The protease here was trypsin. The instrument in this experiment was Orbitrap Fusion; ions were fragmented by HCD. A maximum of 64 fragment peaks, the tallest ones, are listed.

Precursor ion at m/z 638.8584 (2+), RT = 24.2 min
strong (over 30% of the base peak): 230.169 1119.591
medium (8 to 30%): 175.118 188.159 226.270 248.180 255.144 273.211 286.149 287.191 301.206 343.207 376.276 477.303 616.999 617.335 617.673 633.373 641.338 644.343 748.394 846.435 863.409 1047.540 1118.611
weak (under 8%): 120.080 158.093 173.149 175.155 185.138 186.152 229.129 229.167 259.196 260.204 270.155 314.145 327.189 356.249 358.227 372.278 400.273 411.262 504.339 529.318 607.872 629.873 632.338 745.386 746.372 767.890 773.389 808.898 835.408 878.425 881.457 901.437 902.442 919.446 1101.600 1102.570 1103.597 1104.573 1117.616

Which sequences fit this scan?
(tmt)-GLEDEQK(tmt), probability 99%

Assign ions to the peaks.
intact tag 230.17; a1 259.20; b1 287.19; a2 372.28; y1 376.28; b2 400.27; y2 504.34; b3 529.32; y3 633.37; b4 644.34; a5 745.39; y4 748.39; b5 773.39; b6 901.44

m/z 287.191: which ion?
At m/z 287.191 the ion is b1, which denotes the first residue (G), charge 1+.

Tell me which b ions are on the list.
b1, b2, b3, b4, b5 and b6.

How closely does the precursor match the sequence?
Since the calculated m/z is 638.8611, the error works out to -4.2 ppm.

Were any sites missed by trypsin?
None.